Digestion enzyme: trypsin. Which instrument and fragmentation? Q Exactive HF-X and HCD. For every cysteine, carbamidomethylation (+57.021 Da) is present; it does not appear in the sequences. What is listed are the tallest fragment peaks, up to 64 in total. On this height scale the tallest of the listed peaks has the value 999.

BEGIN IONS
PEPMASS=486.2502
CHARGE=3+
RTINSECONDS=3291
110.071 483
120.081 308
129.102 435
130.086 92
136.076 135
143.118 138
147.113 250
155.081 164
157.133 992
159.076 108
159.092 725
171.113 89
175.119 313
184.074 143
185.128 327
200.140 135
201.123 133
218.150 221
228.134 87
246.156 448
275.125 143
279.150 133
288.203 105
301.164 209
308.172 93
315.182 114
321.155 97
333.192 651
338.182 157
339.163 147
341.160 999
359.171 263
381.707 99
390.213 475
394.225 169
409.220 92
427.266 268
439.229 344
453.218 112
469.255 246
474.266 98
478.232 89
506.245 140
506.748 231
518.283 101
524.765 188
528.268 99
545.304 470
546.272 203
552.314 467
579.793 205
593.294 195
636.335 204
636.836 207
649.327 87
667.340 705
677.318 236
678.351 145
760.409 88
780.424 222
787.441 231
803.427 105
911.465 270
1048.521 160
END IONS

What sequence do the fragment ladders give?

The precursor appears at m/z 486.2502 with charge 3+; its neutral mass is 1455.729 Da.

y ladder, read from the C-terminal end, beginning with water plus a proton (19.018):
y1 175.119: +156.101 = R
y2 338.182: +163.063 = Y
y3 439.229: +101.047 = T
y4 552.314: +113.085 = L/I
y5 667.340: +115.026 = D
y6 780.424: +113.084 = L/I
y7 911.465: +131.041 = M
y8 1048.521: +137.056 = H
The gap from the last y ion to the whole peptide (MH+) is 408.22, which corresponds to a gap (residues unknown)

The b series is read from the N-terminus and starts from a proton (1.007):
b2 159.076: +158.069 = perhaps A + S, or G + T (order unknown)
b4 409.220: +250.144 = perhaps H + L/I (order unknown)
b5 546.272: +137.052 = H
b6 677.318: +131.046 = M

Result: <158.069><250.144>HMLDLTYR, incomplete where a mass is shown. Mass does not tell L from I, so L stands for either.

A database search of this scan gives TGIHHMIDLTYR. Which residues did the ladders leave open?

Gap 158.069 -> TG (158.069)
Gap 250.144 -> IH (250.143)
Total: 1455.729 Da calculated, 1455.729 Da from the precursor.

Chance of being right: 0.99
Interpreted peaks: 175.119: y1 +R, 338.182: y2 +Y, 439.229: y3 +T, 552.314: y4 +L, 667.340: y5 +D, 780.424: y6 +I, 911.465: y7 +M, 1048.521: y8 +H, 524.765: y8++, 593.294: y9++ +H, 678.351: y11++ +GI, 159.076: b2 +TG, 409.220: b4 +IH, 546.272: b5 +H, 677.318: b6 +M, 339.163: b6++, 453.218: b8++ +ID, 321.155: y2-NH3, 649.327: y5-H2O, 381.707: y6-H2O++, 528.268: b5-H2O, 518.283: a5, 308.172: int. GIH, 110.071: imm. H, 136.076: imm. Y